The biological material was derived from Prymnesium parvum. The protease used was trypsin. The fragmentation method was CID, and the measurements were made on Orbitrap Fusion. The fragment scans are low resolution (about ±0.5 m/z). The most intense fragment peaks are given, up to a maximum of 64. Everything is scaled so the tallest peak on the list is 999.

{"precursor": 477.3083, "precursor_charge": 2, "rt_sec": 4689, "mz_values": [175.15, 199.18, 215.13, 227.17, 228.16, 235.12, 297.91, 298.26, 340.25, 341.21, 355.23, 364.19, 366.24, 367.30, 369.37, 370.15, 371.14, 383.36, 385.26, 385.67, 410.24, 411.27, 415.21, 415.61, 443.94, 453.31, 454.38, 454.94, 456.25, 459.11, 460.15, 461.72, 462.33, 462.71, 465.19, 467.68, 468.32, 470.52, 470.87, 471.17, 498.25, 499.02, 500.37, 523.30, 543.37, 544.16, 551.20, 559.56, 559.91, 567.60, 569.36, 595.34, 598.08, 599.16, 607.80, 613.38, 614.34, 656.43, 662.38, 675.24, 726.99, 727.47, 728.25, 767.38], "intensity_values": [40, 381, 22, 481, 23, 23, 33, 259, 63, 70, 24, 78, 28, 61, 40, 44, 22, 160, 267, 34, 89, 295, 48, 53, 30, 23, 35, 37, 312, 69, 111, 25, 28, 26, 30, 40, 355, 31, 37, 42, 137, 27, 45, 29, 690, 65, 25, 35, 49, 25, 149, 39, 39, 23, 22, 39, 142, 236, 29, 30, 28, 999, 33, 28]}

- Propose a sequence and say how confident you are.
  LLALSAPLR [0.99]

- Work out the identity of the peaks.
  175.15 = y(1); 199.18 = a(2); 227.17 = b(2); 298.26 = b(3); 383.36 = a(4); 385.26 = y(3); 411.27 = b(4); 456.25 = y(4); 468.32 = parent-H2O^2+; 498.25 = b(5); 543.37 = y(5); 569.36 = b(6); 656.43 = y(6); 727.47 = y(7)

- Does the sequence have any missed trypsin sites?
  No, none.

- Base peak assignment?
  Peak m/z 727.47 -> y(7): the last 7 residues (ALSAPLR), charge 1+.

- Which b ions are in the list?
  b2, b3, b4, b5 and b6.